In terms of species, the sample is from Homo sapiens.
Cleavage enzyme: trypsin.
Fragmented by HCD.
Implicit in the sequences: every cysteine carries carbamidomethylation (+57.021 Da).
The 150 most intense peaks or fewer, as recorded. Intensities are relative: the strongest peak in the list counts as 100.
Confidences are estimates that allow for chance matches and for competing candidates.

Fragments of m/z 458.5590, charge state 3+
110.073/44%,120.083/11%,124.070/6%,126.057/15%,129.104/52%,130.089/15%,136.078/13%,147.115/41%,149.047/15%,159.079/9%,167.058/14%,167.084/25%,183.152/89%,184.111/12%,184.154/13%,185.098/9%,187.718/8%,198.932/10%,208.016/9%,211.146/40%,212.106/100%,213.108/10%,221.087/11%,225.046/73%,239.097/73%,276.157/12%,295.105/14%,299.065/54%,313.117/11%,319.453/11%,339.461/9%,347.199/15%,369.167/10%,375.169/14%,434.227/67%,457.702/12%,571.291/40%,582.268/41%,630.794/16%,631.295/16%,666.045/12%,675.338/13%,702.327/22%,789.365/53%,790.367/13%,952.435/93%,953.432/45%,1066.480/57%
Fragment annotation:
- 212.106: int. PN
- 952.435: y8
- 183.152: a2
- 434.227: y4
- 1066.480: y9
- 789.365: y7
- 129.104: y1-H2O
- 953.432: y8 isotope
- 110.073: immonium H
- 147.115: y1
- 582.268: y10++
- 211.146: b2
- 571.291: y5
- 702.327: y6
- 630.794: y11++
- 631.295: y11++ isotope
- 347.199: y3
- 130.089: y1-NH3
- 375.169: int. PNY
- 184.154: a2 isotope
- 136.078: immonium Y
- 790.367: y7 isotope
- 184.111: int. PN-CO
- 276.157: y2
- 213.108: int. PN isotope
- 159.079: int. SA
Best hit: LPPNYSMHSAEK - very high, 99%
PTMs: none | Molecular formula: C60H92N16O19S | Theoretical neutral mass: 1372.6445 Da | Precursor mass error: +7.7 ppm | Matched intensity: 69% | Cleavages seen: 11 of 11 | Species: Homo sapiens | Neutral mass: 1372.655 Da